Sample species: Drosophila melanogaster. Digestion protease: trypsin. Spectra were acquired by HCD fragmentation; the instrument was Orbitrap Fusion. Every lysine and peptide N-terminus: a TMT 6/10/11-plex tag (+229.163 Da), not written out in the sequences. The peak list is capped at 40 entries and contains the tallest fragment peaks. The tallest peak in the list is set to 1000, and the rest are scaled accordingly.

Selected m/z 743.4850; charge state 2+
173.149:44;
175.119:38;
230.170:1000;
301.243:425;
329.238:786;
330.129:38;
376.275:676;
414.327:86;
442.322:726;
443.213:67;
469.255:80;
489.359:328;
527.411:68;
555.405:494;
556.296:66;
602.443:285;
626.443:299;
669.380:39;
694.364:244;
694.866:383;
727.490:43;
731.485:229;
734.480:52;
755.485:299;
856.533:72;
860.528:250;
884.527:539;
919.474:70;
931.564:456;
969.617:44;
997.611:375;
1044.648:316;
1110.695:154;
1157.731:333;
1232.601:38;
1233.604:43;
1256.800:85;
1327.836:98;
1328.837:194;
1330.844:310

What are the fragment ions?
230.170 whole tag; 329.238 b1; 442.322 b2; 376.275 y1; 884.527 b6; 555.405 b3; 931.564 y6; 301.243 a1; 997.611 b7; 1157.731 y8; 489.359 y2; 1044.648 y7; 626.443 b4; 755.485 b5; 602.443 y3; 860.528 y5; 731.485 y4; 1110.695 b8; 414.327 a2; 856.533 a6; 527.411 a3; 443.213 int LAEE; 734.480 precursor-H2O++; 969.617 a7; 727.490 a5; 330.129 int AEE

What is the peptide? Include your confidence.
1. VLLAEELIK, probability 0.99

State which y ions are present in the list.
y1, y2, y3, y4, y5, y6, y7 and y8.